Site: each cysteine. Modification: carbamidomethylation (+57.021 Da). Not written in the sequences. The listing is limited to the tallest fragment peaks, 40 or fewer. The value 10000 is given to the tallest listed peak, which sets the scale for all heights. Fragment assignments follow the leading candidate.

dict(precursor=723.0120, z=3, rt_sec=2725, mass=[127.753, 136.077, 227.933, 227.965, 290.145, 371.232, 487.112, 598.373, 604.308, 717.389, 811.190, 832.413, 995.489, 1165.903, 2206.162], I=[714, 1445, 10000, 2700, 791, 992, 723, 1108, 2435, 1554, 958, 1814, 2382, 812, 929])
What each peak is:
  290.15 y2
  604.31 y5
  717.39 y6
  832.41 y7
  995.49 y8
  136.08 immonium Y
Likeliest peptide: GTGGVDTEAVADVYDISNIDR [90%]
PTMs: none | Molecular formula: C90H143N25O37 | Mass error: +3.0 ppm | Share of listed intensity explained: 35% | Cleavages seen: 5 of 20 | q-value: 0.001 | From protein: Creatine kinase S-type, mitochondrial (Ckmt2, A0AAX6SPK7) | Residues: 386-406 | Organism: Heterocephalus glaber | Stretches of unproven order: G1-V13, S17-I19, D20-R21

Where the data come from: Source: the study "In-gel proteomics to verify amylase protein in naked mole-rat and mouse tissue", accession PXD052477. The study's record names Mus musculus and Heterocephalus glaber. Sample details: extract: in-gel tryptic digest. Cleaved with trypsin. The instrument in this experiment was Orbitrap Exploris 480; ions were fragmented by HCD.